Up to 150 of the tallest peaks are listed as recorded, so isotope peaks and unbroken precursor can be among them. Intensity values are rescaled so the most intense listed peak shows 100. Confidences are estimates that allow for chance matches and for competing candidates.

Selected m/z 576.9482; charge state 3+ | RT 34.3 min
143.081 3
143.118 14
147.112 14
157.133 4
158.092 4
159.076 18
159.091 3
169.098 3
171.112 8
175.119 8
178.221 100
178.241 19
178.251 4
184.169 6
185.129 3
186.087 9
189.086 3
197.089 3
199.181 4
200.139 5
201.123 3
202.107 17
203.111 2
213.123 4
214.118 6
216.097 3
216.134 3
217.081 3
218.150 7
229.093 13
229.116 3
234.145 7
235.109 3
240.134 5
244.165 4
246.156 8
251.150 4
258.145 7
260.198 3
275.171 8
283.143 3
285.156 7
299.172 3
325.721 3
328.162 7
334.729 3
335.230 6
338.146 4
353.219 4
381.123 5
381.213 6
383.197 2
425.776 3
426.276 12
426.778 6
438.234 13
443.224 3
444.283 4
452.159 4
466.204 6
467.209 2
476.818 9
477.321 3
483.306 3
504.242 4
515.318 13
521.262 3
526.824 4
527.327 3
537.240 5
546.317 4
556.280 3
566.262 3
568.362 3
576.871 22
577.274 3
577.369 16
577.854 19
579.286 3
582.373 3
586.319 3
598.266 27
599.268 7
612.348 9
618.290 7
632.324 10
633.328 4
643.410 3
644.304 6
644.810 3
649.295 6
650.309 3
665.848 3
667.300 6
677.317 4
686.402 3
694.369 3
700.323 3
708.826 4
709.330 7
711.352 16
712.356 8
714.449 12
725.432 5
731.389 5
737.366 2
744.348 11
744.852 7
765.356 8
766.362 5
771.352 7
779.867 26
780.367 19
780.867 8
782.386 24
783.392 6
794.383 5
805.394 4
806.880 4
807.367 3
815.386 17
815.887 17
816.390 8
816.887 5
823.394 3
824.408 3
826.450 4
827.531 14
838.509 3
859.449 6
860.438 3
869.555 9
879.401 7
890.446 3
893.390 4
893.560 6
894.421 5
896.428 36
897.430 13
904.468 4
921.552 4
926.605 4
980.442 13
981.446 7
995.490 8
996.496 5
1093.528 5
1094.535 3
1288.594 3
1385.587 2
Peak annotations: 175.119 y1; 246.156 y2; 504.242 y4; 618.290 y5; 765.356 y6; 980.442 y8; 1093.528 y9; 644.304 y10^2; 708.826 y11^2; 744.348 y12^2; 779.867 y13^2; 815.386 y14^2; 171.112 b2; 556.280 b10^2; 158.092 y1-NH3; 700.323 y11-NH3^2; 771.352 y13-NH3^2; 806.880 y14-NH3^2; 731.389 b7-H2O; 143.118 a2; 644.810 y10^2 M+1; 744.852 y12^2 M+1; 766.362 y6 M+1; 780.367 y13^2 M+1; 780.867 y13^2 M+2; 815.887 y14^2 M+1; 816.390 y14^2 M+2; 816.887 y14^2 M+3; 981.446 y8 M+1; 1094.535 y9 M+1
Likeliest peptide: VAAAEH[Carbamidomethyl]ISQFNEEAR
Probability: 75%
Observed mass: 1727.823 Da

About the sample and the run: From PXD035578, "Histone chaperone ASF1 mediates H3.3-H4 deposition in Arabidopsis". Taxon: Arabidopsis thaliana. Sample conditions: strain: Col-0; method: IP-MS, 140 min gradient, Orbitrap. Digested with trypsin. Fragmentation mode: HCD.